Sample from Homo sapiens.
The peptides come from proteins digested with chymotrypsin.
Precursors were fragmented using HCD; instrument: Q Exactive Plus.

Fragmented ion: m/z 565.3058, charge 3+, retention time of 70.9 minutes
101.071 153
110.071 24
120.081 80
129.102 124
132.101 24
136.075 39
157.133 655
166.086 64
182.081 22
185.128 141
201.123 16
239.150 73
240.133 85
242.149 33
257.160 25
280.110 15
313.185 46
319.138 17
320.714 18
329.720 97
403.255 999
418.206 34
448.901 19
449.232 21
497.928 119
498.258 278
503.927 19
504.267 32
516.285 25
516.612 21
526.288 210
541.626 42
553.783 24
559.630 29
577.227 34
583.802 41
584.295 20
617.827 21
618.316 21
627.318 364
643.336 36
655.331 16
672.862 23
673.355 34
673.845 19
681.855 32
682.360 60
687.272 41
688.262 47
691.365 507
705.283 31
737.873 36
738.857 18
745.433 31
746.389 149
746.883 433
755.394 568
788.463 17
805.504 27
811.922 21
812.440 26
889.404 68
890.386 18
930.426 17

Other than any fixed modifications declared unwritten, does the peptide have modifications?
Modifications to report: none.

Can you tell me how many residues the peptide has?
Its length is 14 residues.

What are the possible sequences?
AIQKSDMDLRRTLF (0.99)

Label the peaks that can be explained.
166.09: y1; 805.50: y6; 403.26: y6(2+); 526.29: y8(2+); 583.80: y9(2+); 627.32: y10(2+); 691.37: y11(2+); 755.39: y12(2+); 541.63: y13(3+); 185.13: b2; 313.19: b3; 643.34: b6; 889.40: b8; 618.32: y10-H2O(2+); 682.36: y11-H2O(2+); 746.39: y12-H2O(2+); 746.88: y12-NH3(2+); 157.13: a2; 559.63: p-NH3(3+); 242.15: IQ internal; 257.16: QK internal; 101.07: Q immonium; 120.08: F immonium